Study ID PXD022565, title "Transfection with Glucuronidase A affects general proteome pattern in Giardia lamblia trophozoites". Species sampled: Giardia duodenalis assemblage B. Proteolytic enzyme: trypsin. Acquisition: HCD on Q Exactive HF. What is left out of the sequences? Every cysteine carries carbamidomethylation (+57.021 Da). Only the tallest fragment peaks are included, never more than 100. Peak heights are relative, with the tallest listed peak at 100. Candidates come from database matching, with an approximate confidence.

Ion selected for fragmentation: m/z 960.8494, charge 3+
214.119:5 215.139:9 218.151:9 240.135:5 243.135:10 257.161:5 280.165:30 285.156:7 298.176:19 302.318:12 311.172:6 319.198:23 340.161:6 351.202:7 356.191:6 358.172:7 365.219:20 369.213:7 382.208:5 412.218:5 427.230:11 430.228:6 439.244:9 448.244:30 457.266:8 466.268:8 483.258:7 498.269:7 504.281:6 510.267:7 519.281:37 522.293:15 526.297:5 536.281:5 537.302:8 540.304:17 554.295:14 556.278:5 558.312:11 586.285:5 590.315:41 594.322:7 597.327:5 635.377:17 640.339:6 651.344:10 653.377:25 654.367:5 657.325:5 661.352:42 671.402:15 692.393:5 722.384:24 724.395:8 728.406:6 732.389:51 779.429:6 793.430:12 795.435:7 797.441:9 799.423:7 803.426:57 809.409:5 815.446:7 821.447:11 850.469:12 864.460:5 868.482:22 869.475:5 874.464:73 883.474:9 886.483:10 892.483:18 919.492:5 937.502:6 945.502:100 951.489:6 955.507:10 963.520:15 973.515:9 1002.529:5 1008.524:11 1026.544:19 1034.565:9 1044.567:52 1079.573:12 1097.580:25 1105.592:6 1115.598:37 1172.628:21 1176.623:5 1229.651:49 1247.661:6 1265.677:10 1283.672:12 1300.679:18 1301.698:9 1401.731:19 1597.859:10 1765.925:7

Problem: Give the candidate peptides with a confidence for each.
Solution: ELLTTLGSASAAPAPVTAGGAVAAAAAAAETAK
Conf.: near certain
Close rivals: none

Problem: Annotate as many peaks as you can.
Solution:
214.119  AAA internal
215.139  a2
218.151  y2
240.135  AAP internal
243.135  b2
280.165  PVT-H2O internal
285.156  GGAV internal
298.176  PVT internal
311.172  AAPA internal
319.198  y3
365.219  PAPV internal
369.213  APVT internal
430.228  y4-H2O
448.244  y4
457.266  b4
466.268  PAPVT internal
483.258  PVTAGG internal
519.281  y5
537.302  PAPVTA internal
540.304  b5-H2O
558.312  b5
590.315  y6
653.377  b6-H2O
661.352  y7
671.402  b6
728.406  b7
732.389  y8
797.441  b8-H2O
799.423  y19(2+)
803.426  y9
815.446  b8
868.482  b9-H2O
874.464  y10
883.474  y21(2+)
886.483  b9
945.502  y11
955.507  b10-H2O
973.515  b10
1026.544  b11-H2O
1044.567  b11
1097.580  b12-H2O
1105.592  y27(2+)
1115.598  b12
1172.628  y14
1229.651  y15
1265.677  b14-H2O
1283.672  b14
1300.679  y16
1401.731  y17
1597.859  y19
1765.925  b20

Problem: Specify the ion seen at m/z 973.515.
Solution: The peak at m/z 973.515 belongs to b10, i.e. the first 10 residues (ELLTTLGSAS), charge 1+.

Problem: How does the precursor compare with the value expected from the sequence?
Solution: Calculation gives m/z 960.8486, hence an error of +0.8 ppm.

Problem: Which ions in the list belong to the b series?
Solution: b2, b4, b5, b6, b7, b8, b9, b10, b11, b12, b14 and b20.

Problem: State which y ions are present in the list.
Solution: y2, y3, y4, y5, y6, y7, y8, y9, y10, y11, y14, y15, y16, y17, y19, y21 and y27.